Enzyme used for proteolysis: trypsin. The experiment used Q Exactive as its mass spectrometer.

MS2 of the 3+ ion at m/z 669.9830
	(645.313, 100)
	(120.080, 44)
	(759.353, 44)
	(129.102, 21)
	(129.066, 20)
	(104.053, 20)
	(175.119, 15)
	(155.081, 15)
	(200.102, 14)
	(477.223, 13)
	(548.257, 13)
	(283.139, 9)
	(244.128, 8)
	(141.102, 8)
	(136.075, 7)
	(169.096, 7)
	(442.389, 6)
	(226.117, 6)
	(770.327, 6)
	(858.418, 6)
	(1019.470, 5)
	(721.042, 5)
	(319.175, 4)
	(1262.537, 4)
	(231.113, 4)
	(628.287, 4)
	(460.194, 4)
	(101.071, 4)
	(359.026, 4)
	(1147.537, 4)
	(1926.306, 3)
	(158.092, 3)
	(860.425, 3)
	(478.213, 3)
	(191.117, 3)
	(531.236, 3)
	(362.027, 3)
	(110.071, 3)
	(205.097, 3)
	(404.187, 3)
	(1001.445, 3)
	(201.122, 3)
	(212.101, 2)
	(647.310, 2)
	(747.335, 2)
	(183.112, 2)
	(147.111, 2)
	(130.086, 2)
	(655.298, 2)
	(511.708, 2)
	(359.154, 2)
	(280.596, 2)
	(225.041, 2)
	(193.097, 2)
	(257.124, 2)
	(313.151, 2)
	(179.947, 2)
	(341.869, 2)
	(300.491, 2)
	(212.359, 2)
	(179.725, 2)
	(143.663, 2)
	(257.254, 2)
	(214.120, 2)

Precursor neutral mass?
With 1.00728 as the proton mass, (m/z − 1.00728) × 3 = 2006.927 Da.

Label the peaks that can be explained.
175.119 → y1
477.223 → y4
548.257 → y5
645.313 → y6
759.353 → y7
858.418 → y8
1147.537 → y11
1262.537 → y12
129.066 → b2
200.102 → b3
404.187 → b5
1019.470 → b11
158.092 → y1-NH3
460.194 → y4-NH3
531.236 → y5-NH3
628.287 → y6-NH3
101.071 → a2
141.102 → internal-PA-CO
169.096 → internal-PA
205.097 → internal-FG
212.101 → internal-NP
214.120 → internal-VN
231.113 → internal-MV
244.128 → internal-DK
283.139 → internal-NPA
359.154 → internal-DKD
104.053 → immonium M
120.080 → immonium F

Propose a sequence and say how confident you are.
AGAFGVDKDGTMVNPANGMR
How sure: 0.99